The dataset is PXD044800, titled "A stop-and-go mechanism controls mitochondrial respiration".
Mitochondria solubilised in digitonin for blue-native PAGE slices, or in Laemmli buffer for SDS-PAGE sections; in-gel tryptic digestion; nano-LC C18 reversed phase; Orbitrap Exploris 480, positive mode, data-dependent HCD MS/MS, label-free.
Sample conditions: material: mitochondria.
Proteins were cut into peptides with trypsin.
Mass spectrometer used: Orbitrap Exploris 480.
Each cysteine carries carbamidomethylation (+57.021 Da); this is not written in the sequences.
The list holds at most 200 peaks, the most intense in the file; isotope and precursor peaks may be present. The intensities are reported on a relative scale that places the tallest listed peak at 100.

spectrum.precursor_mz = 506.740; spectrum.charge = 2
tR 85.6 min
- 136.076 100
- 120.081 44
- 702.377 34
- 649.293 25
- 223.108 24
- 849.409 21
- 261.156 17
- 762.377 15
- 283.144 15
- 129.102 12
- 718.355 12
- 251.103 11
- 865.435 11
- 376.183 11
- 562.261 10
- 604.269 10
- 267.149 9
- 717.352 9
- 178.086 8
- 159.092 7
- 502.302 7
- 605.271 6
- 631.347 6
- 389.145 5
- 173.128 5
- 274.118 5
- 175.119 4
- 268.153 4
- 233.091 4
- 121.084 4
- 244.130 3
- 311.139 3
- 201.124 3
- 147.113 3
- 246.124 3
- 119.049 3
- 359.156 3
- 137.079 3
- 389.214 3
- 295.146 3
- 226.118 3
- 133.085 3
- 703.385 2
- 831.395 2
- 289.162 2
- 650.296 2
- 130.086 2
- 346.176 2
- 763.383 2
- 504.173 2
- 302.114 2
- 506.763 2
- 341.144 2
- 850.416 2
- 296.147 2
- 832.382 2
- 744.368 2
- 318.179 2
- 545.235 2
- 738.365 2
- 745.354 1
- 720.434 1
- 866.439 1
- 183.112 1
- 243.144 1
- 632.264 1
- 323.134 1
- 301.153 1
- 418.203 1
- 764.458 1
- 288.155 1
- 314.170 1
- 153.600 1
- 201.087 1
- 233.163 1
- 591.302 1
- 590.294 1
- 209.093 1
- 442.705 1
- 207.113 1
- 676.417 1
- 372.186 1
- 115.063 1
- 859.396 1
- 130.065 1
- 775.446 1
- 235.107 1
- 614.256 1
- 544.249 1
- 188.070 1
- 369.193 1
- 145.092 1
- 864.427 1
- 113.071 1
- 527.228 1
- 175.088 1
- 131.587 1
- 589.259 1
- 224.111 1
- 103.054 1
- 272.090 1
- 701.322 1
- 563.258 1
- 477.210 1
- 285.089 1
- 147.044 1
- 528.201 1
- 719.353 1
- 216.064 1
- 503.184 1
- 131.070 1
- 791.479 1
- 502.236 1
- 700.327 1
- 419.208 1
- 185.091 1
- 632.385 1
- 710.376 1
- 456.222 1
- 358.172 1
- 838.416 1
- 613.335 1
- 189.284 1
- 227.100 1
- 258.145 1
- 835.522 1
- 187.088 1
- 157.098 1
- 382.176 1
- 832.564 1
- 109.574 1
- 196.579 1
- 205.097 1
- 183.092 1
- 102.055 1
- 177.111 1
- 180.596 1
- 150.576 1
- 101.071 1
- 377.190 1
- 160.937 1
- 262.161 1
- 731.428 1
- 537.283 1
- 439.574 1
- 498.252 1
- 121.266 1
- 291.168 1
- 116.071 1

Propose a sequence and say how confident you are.
YSLSWDNK, 0.99

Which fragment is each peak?
129.102  y1-H2O
130.086  y1-NH3
136.076  Imm-Y
137.079  Imm-Y isotope
147.113  y1
159.092  Imm-W
173.128  internal-SL-CO
183.112  internal-SL-H2O
201.124  internal-SL
223.108  a2
224.111  a2 isotope
233.091  b2-H2O
243.144  y2-H2O
244.130  y2-NH3
246.124  internal-SW-CO
251.103  b2
261.156  y2
262.161  y2 isotope
274.118  internal-SW
288.155  internal-SLS
302.114  internal-WD
346.176  b3-H2O
358.172  y3-H2O
359.156  y3-NH3
376.183  y3
377.190  y3 isotope
389.145  internal-SWD
503.184  internal-SWDN
544.249  y4-H2O
545.235  y4-NH3
562.261  y4
632.264  y5-NH3
649.293  y5
650.296  y5 isotope
744.368  y6-H2O
745.354  y6-NH3
762.377  y6
763.383  y6 isotope
831.395  y7-H2O
832.382  y7-NH3
849.409  y7
850.416  y7 isotope

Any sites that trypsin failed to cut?
It has none.

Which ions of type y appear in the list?
y1, y2, y3, y4, y5, y6 and y7.